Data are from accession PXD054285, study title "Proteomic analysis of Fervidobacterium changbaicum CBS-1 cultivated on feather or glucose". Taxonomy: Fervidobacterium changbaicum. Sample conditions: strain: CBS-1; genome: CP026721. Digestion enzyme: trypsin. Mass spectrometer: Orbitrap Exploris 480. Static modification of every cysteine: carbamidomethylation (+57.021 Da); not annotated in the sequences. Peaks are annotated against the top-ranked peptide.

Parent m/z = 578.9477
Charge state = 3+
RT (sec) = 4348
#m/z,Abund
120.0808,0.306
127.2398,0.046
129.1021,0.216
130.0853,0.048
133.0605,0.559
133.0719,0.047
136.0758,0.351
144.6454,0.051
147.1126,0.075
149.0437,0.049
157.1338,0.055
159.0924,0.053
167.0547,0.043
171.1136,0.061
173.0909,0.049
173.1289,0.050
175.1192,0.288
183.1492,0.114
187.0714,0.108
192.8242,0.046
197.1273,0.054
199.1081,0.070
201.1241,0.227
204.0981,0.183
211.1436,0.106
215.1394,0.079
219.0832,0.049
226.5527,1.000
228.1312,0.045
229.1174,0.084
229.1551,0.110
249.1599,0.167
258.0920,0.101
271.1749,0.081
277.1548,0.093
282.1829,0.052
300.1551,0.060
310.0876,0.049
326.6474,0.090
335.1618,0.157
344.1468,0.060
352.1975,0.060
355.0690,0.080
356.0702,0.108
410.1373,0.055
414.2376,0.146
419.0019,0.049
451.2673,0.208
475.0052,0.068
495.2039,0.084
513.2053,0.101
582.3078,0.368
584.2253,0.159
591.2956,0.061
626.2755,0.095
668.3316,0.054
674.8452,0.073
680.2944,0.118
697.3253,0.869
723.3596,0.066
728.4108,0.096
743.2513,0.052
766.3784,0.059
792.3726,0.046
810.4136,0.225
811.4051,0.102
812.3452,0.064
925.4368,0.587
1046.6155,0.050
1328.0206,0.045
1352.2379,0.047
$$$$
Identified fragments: 697.3253 (y5); 925.4368 (b8); 582.3078 (y4); 136.0758 (immonium Y); 175.1192 (y1); 810.4136 (y6); 451.2673 (y3); 680.2944 (b6-NH3); 626.2755 (b5); 271.1749 (y2-NH3); 215.1394 (b2); 344.1468 (int DID); 352.1975 (b3); 300.1551 (int ALD); 410.1373 (int DMY); 197.1273 (b2-H2O); 792.3726 (b7-H2O)
Plausible peptides:
- ITHCNALDIDMYLR (firm)
PTMs: only the fixed ones | Formula: C74H119N21O23S2 | Monoisotopic mass: 1733.8229 Da | Precursor mass error: -0.9 ppm | Explained intensity: 37% | Organism: Fervidobacterium changbaicum | Measured neutral mass: 1733.821 Da